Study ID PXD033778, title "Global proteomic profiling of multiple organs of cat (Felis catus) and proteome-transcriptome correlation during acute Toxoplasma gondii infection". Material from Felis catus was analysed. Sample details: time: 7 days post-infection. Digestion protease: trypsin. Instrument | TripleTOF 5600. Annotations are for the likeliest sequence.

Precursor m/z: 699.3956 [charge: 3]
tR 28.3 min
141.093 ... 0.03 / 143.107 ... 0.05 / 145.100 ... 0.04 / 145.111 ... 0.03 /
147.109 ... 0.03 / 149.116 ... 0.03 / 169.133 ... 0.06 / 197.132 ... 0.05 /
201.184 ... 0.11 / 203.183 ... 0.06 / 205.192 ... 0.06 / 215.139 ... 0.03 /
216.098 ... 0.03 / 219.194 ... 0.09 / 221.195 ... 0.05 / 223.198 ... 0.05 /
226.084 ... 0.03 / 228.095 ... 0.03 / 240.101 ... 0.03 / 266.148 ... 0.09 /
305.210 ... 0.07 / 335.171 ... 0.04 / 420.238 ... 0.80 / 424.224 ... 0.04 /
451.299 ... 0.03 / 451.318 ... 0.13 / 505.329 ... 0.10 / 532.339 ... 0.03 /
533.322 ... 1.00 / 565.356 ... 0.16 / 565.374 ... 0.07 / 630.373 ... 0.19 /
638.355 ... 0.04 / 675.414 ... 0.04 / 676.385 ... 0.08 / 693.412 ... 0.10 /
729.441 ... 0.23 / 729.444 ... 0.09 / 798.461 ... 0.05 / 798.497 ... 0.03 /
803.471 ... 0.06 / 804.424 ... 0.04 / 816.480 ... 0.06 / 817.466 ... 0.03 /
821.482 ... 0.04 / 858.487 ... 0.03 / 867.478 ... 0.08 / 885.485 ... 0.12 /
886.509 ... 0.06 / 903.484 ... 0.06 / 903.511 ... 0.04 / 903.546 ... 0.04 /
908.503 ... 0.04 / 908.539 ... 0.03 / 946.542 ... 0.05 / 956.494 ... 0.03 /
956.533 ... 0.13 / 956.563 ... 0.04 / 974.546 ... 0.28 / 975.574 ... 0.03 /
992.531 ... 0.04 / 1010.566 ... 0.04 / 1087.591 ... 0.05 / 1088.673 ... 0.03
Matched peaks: 215.139 [LT internal] | 216.098 [SQ internal] | 305.210 [cleaved tag] | 420.238 [b1] | 451.318 [y1] | 505.329 [a2] | 533.322 [b2] | 565.356 [y2] | 630.373 [b3] | 676.385 [y3-NH3] | 693.412 [y3] | 729.444 [b4] | 798.461 [b5-H2O] | 803.471 [y4-H2O] | 816.480 [b5] | 821.482 [y4] | 885.485 [b6-H2O] | 903.511 [b6] | 908.503 [y5] | 956.533 [b7-H2O] | 974.546 [b7] | 992.531 [y6-NH3]
Match: (+304.21)-DIPVSSALTSQQNK(+304.21), probability 99%
Modifications: an iTRAQ 8-plex tag on the N-terminus and an iTRAQ 8-plex tag on K14
Calculated monoisotopic mass: 2095.1735 Da
Matched intensity: 63%
Backbone bonds with an ion: 12 of 13
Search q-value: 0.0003
Source protein: Nascent polypeptide-associated complex subunit alpha, muscle-specific form-like (NUP214, A0ABI7X7G9)
Protein positions: 297-310
Precursor neutral mass: 2095.165 Da
Stretches of unproven order: L8-T9